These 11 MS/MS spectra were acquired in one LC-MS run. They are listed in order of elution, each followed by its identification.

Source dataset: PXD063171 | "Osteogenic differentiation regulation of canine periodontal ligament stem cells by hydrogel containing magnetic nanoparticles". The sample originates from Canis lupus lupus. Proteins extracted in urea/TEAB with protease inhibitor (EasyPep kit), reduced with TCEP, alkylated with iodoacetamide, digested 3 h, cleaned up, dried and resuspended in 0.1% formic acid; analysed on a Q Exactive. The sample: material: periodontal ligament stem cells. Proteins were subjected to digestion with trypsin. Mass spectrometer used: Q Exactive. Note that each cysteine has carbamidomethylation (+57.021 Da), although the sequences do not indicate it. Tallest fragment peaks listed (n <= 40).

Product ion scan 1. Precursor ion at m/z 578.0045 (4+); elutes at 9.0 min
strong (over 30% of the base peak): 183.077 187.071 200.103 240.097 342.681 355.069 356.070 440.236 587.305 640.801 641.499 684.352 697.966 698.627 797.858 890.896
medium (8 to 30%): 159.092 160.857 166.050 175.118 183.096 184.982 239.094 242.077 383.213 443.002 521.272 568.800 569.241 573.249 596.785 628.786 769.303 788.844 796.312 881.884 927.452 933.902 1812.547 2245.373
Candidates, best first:
1) AQQDSGENEASHQENPFGHAR: probable, 90%
Peak assignments: 175.118 [y1] | 183.077 [b2-17] | 187.071 [int(GE)] | 200.103 [b2] | 342.681 [y6(2+)] | 383.213 [y3] | 440.236 [y4] | 569.241 [b6-18] | 587.305 [y5] | 596.785 [y10(2+)] | 684.352 [y6] | 788.844 [y14-17(2+)] | 881.884 [y16-17(2+)] | 927.452 [y8] | 933.902 [y17(2+)]

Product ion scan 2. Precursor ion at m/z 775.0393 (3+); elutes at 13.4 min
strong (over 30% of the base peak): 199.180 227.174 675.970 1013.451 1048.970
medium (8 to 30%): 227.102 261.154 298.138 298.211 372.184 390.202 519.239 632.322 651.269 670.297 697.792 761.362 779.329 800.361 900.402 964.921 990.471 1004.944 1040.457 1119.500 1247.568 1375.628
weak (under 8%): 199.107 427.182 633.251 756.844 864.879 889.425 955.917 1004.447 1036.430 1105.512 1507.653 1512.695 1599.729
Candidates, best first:
1) LLAPEAESHQQETQELEENK: secure, 99%
Peak assignments: 199.107 [int(PE-28)] | 199.180 [a2] | 227.102 [int(PE)] | 227.174 [b2] | 261.154 [y2] | 298.138 [int(APE)] | 298.211 [b3] | 372.184 [y3-18] | 390.202 [y3] | 427.182 [int(PEAE)] | 519.239 [y4] | 632.322 [y5] | 651.269 [int(PEAESH)] | 675.970 [y17(3+)] | 756.844 [y12(2+)] | 761.362 [y6] | 800.361 [y13(2+)] | 864.879 [y14(2+)] | 889.425 [y7] | 900.402 [y15(2+)] | 955.917 [y16-18(2+)] | 964.921 [y16(2+)] | 990.471 [y8] | 1004.447 [y17-18(2+)] | 1004.944 [y17-17(2+)] | 1013.451 [y17(2+)] | 1040.457 [y18-17(2+)] | 1048.970 [y18(2+)] | 1105.512 [y19(2+)] | 1119.500 [y9] | 1247.568 [y10] | 1375.628 [y11] | 1512.695 [y12] | 1599.729 [y13]

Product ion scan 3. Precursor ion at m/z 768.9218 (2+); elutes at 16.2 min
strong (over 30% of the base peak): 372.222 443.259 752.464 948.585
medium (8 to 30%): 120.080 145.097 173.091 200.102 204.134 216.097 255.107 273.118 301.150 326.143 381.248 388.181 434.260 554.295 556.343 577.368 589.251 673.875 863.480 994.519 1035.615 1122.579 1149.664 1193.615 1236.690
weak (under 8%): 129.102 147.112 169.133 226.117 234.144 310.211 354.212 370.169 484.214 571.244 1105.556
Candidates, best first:
1) TAQSNSPVPVLAPAGK: secure, 99%
Peak assignments: 129.102 [y1-18] | 145.097 [a2] | 147.112 [y1] | 173.091 [b2] | 200.102 [int(AQ)] | 204.134 [y2] | 216.097 [int(QS)] | 226.117 [int(PAG)] | 301.150 [b3] | 310.211 [int(PVL)] | 354.212 [y4-18] | 370.169 [b4-18] | 372.222 [y4] | 381.248 [int(PVLA)] | 388.181 [b4] | 443.259 [y5] | 484.214 [b5-18] | 556.343 [y6] | 571.244 [b6-18] | 577.368 [int(PVPVLA)] | 589.251 [b6] | 673.875 [y14-18(2+)] | 752.464 [y8] | 948.585 [y10] | 1035.615 [y11] | 1149.664 [y12] | 1236.690 [y13]

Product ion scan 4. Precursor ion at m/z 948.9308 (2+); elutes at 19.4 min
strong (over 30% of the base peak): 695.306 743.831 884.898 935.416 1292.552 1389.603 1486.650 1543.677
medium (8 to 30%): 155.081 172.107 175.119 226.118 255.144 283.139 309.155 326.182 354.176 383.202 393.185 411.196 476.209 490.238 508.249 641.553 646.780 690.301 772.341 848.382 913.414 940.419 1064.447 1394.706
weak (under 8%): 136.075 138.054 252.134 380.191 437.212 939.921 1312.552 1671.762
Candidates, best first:
1) AGPGAGPPPMESPFQGEDR: secure, 99%
Peak assignments: 155.081 [int(GP)] | 175.119 [y1] | 226.118 [b3] | 252.134 [int(GPP)] | 255.144 [a4] | 283.139 [b4] | 326.182 [a5] | 354.176 [b5] | 380.191 [int(PGAGP)] | 383.202 [a6] | 393.185 [b6-18] | 411.196 [b6] | 476.209 [y4] | 490.238 [b7-18] | 508.249 [b7] | 646.780 [y11(2+)] | 695.306 [y12(2+)] | 743.831 [y13(2+)] | 772.341 [y14(2+)] | 848.382 [y7] | 884.898 [y17(2+)] | 913.414 [y18(2+)] | 935.416 [y8] | 939.921 [parent-18(2+)] | 940.419 [parent-17(2+)] | 1292.552 [y11] | 1389.603 [y12] | 1486.650 [y13] | 1543.677 [y14]

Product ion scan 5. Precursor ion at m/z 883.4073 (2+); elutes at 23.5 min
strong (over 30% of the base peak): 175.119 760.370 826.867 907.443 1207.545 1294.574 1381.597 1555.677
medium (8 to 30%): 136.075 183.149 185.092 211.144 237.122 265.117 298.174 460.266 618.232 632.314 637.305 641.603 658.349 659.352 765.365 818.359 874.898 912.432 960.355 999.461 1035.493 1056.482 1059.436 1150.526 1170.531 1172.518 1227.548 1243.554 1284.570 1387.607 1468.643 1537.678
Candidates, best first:
1) LPSSSSGDQFGAGDWVR: secure, 99%
Peak assignments: 175.119 [y1] | 183.149 [a2] | 185.092 [int(PS)] | 211.144 [b2] | 298.174 [b3] | 460.266 [y3] | 632.314 [y5] | 760.370 [y7] | 818.359 [y16-17(2+)] | 826.867 [y16(2+)] | 874.898 [parent-17(2+)] | 907.443 [y8] | 1035.493 [y9] | 1150.526 [y10] | 1207.545 [y11] | 1294.574 [y12] | 1468.643 [y14] | 1555.677 [y15]

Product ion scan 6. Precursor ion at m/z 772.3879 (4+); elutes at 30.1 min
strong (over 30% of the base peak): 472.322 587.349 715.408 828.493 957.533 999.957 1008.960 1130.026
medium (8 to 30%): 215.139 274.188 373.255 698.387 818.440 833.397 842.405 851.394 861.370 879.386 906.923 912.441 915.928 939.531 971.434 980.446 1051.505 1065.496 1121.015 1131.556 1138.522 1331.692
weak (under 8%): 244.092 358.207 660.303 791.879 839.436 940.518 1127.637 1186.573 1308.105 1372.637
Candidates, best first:
1) EGLEESPHPRPLEETEEGIELQDVVVR: probable, 90%
Peak assignments: 244.092 [int(QD)] | 274.188 [y2] | 358.207 [y6(2+)] | 373.255 [y3] | 472.322 [y4] | 587.349 [y5] | 698.387 [y6-17] | 715.408 [y6] | 791.879 [b14-18(2+)] | 828.493 [y7] | 842.405 [b15-18(2+)] | 851.394 [b15(2+)] | 861.370 [b8-18] | 879.386 [b8] | 906.923 [b16-18(2+)] | 915.928 [b16(2+)] | 939.531 [y8-18] | 940.518 [y8-17] | 957.533 [y8] | 971.434 [b17-18(2+)] | 980.446 [b17(2+)] | 999.957 [b18-18(2+)] | 1008.960 [b18(2+)] | 1065.496 [b19(2+)] | 1121.015 [b20-18(2+)] | 1127.637 [y10] | 1130.026 [b20(2+)] | 1186.573 [b21(2+)] | 1308.105 [b23(2+)]

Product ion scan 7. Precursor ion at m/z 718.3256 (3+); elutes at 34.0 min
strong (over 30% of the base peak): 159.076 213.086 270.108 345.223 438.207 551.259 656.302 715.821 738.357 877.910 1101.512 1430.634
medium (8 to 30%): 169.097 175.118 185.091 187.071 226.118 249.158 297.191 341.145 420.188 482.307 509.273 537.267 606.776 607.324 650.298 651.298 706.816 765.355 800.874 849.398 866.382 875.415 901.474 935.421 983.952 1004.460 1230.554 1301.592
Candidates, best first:
1) DAPDGPAVEAEPEHMFDGLR: secure, 99%
Peak assignments: 159.076 [a2] | 169.097 [int(AP)] | 175.118 [y1] | 185.091 [int(PD-28)] | 187.071 [b2] | 213.086 [int(PD)] | 226.118 [int(GPA)] | 270.108 [int(PDG)] | 341.145 [int(APDG)] | 345.223 [y3] | 537.267 [int(PDGPAV)] | 551.259 [y9(2+)] | 606.776 [y10-18(2+)] | 607.324 [y5] | 651.298 [y11(2+)] | 656.302 [y18(3+)] | 706.816 [y12-18(2+)] | 715.821 [y12(2+)] | 738.357 [y6] | 765.355 [y13(2+)] | 800.874 [y14(2+)] | 849.398 [y15(2+)] | 875.415 [y7] | 877.910 [y16(2+)] | 935.421 [y17(2+)] | 983.952 [y18(2+)] | 1004.460 [y8] | 1101.512 [y9] | 1230.554 [y10] | 1301.592 [y11] | 1430.634 [y12]

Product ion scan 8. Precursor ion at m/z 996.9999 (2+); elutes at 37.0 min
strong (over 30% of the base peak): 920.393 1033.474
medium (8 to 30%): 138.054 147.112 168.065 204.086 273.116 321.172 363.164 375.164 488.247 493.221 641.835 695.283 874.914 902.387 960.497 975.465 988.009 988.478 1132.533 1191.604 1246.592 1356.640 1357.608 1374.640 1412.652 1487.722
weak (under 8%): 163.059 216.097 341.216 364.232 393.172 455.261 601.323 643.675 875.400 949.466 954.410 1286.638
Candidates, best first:
1) IGSFTIQNVLPQSDGDSSK: secure, 99%
Peak assignments: 147.112 [y1] | 216.097 [int(QS)] | 321.172 [y3] | 393.172 [int(GSFT)] | 455.261 [int(IQNV)] | 488.247 [b5-18] | 493.221 [y5] | 601.323 [b6-18] | 695.283 [y7] | 902.387 [y9-18] | 920.393 [y9] | 960.497 [b9] | 988.009 [parent-18(2+)] | 988.478 [parent-17(2+)] | 1033.474 [y10] | 1132.533 [y11] | 1246.592 [y12] | 1356.640 [y13-18] | 1357.608 [y13-17] | 1374.640 [y13] | 1487.722 [y14]

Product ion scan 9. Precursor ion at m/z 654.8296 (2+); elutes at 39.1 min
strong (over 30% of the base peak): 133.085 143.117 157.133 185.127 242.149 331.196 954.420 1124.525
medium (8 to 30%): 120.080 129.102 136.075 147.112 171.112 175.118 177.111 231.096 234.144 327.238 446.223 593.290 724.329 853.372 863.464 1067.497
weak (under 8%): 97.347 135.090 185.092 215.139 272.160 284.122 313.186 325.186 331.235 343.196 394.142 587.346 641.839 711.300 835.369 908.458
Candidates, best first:
1) ALGITEMFDPSK: secure, 99%
Peak assignments: 120.080 [immonium F] | 129.102 [y1-18] | 143.117 [int(LG-28)] | 147.112 [y1] | 157.133 [a2] | 171.112 [int(LG)] | 185.092 [int(PS)] | 185.127 [b2] | 215.139 [int(IT)] | 231.096 [int(TE)] | 234.144 [y2] | 242.149 [b3] | 272.160 [int(GIT)] | 313.186 [y3-18] | 331.196 [y3] | 394.142 [int(MFD)] | 446.223 [y4] | 593.290 [y5] | 724.329 [y6] | 835.369 [y7-18] | 853.372 [y7] | 954.420 [y8] | 1067.497 [y9] | 1124.525 [y10]

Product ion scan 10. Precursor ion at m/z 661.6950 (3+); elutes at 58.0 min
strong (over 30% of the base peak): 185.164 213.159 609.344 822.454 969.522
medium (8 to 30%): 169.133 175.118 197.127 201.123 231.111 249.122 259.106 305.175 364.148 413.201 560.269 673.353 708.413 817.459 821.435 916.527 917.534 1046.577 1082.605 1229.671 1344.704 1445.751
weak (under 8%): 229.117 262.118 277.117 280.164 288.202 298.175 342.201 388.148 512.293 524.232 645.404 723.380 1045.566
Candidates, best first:
1) LVEPVTDFLFNVPSHIR: secure, 99%
Peak assignments: 169.133 [int(PV-28)] | 175.118 [y1] | 185.164 [a2] | 197.127 [int(PV)] | 201.123 [int(VT)] | 213.159 [b2] | 229.117 [int(VE)] | 262.118 [int(FN)] | 280.164 [int(PVT-18)] | 288.202 [y2] | 298.175 [int(PVT)] | 305.175 [y5(2+)] | 342.201 [b3] | 364.148 [int(TDF)] | 413.201 [int(PVTD)] | 512.293 [y4] | 560.269 [int(PVTDF)] | 609.344 [y5] | 673.353 [int(PVTDFL)] | 708.413 [y6] | 723.380 [y12(2+)] | 821.435 [y14(2+)] | 822.454 [y7] | 969.522 [y8] | 1082.605 [y9] | 1229.671 [y10] | 1344.704 [y11] | 1445.751 [y12]

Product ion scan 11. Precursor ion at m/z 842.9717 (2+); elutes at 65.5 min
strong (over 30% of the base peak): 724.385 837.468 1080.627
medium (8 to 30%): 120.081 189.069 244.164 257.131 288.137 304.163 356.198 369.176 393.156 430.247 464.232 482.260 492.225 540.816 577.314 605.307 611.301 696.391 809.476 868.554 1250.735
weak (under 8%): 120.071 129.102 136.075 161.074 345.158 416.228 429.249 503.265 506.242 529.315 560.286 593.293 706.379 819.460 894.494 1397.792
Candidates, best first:
1) GMVFGIPDGVLELIPK: probable, 90%
Peak assignments: 120.081 [immonium F] | 129.102 [y1-18] | 161.074 [a2] | 189.069 [b2] | 244.164 [y2] | 288.137 [b3] | 304.163 [int(VFG)] | 369.176 [int(PDGV)] | 464.232 [a5] | 482.260 [int(PDGVL)] | 492.225 [b5] | 540.816 [y10(2+)] | 577.314 [a6] | 605.307 [b6] | 611.301 [int(PDGVLE)] | 868.554 [y8] | 1080.627 [y10] | 1250.735 [y12] | 1397.792 [y13]